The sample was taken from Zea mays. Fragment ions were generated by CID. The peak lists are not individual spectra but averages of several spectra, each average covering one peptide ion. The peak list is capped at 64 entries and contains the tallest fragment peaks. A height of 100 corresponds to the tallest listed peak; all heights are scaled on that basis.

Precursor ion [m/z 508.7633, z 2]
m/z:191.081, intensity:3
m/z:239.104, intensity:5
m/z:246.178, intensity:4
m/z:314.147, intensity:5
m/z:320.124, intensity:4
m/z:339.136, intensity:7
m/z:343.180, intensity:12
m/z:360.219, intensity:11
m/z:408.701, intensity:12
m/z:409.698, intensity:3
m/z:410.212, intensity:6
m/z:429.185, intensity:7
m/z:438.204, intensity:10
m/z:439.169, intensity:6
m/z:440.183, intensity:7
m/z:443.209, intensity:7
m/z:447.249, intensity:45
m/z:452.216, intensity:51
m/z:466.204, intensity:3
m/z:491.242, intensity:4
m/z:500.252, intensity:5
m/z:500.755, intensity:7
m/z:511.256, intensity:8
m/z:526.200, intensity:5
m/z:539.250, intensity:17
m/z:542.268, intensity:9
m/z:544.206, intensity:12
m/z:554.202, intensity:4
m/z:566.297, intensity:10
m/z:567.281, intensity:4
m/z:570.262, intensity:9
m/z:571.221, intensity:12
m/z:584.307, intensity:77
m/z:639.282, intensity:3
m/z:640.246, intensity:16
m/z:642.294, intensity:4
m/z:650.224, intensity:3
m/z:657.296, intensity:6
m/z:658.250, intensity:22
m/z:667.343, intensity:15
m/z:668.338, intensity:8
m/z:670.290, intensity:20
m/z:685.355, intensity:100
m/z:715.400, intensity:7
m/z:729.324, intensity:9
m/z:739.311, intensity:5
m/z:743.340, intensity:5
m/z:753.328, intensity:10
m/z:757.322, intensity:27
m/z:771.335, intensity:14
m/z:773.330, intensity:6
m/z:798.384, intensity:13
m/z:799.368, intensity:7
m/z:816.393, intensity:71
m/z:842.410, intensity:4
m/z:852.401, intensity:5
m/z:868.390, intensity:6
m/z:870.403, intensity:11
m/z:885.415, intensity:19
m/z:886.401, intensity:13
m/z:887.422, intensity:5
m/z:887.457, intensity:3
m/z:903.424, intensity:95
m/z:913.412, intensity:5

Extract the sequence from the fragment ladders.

At charge 2+, a precursor m/z of 508.7633 gives a neutral mass of 1015.512 Da.

y series, C-terminal end first, starting from the mass of water plus a proton (19.018):
y2 246.178: +227.160 = a gap that may be K + V (this step gives no order)
y3 360.219: +114.041 = N
y4 447.249: +87.030 = S
y5 584.307: +137.058 = H
y6 685.355: +101.048 = T
y7 816.393: +131.038 = M
y8 903.424: +87.031 = S
Intact peptide (MH+) less the final y ion: 113.10 = L/I

With a proton (1.007) as the starting point, the b ladder from the N-terminus reads:
b? 570.262: +569.255 = an unassigned stretch
b? 657.296: +87.034 = S
b? 771.335: +114.039 = N
b? 870.403: +99.068 = V
MH+ less water exceeds the last b ion by 128.11, corresponding to K

Calculated mass 1015.512 Da; matched peptide LSMTHSNVK. The mass differences alone cannot distinguish L from I.

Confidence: firm
Explained peaks: [(246.178, "y2+"), (314.147, "b3-H2O+"), (320.124, "int(SMT)"), (339.136, "int(HSN)"), (343.180, "y6++"), (360.219, "y3+"), (408.701, "y7++"), (438.204, "int(HSNV)"), (440.183, "int(THSN)"), (443.209, "y8-H2O++"), (447.249, "y4+"), (452.216, "y8++"), (542.268, "a5+"), (566.297, "y5-H2O+"), (567.281, "y5-NH3+"), (570.262, "b5+"), (584.307, "y5+"), (639.282, "b6-H2O+"), (657.296, "b6+"), (667.343, "y6-H2O+"), (668.338, "y6-H2O+ iso1"), (685.355, "y6+"), (743.340, "a7+"), (753.328, "b7-H2O+"), (771.335, "b7+"), (798.384, "y7-H2O+"), (799.368, "y7-NH3+"), (816.393, "y7+"), (842.410, "a8+"), (852.401, "b8-H2O+"), (870.403, "b8+"), (885.415, "y8-H2O+"), (886.401, "y8-NH3+"), (903.424, "y8+")]